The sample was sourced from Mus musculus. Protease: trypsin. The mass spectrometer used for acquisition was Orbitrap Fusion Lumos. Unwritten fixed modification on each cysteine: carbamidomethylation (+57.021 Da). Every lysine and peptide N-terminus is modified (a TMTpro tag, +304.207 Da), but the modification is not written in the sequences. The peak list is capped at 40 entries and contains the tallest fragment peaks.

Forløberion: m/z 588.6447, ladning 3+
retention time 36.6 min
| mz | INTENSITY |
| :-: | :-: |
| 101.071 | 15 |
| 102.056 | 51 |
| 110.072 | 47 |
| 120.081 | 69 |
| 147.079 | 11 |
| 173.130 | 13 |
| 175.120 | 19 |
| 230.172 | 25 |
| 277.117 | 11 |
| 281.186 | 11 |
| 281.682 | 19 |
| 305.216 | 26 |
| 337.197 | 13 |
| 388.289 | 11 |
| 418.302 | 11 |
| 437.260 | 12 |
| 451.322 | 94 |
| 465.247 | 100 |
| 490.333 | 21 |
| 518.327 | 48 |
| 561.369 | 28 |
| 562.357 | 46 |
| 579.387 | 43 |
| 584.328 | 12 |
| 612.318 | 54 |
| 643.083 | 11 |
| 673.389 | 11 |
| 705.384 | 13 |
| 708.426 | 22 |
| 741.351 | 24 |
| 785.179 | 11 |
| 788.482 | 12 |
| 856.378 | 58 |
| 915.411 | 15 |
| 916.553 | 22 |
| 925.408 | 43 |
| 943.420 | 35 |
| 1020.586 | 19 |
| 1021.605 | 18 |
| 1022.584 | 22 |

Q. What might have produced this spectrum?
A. CFEDSLEQK
Confidence in the match: 99%
Alternative assignments: nothing close

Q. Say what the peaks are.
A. imm(Q) at 101.071; imm(E) at 102.056; imm(F) at 120.081; int FE at 277.117; y2-NH3^2 at 281.682; intact tag at 305.216; y1 at 451.322; b1 at 465.247; y2-H2O at 561.369; y2-NH3 at 562.357; y2 at 579.387; a2 at 584.328; b2 at 612.318; y3 at 708.426; b5-H2O at 925.408; b5 at 943.420

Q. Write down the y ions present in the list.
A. y1, y2 and y3.

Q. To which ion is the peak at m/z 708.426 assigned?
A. You are looking at y3 at m/z 708.426, which corresponds to the last 3 residues (EQK), charge 1+.

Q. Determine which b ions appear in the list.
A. b1, b2 and b5.

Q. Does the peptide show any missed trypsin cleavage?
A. None present.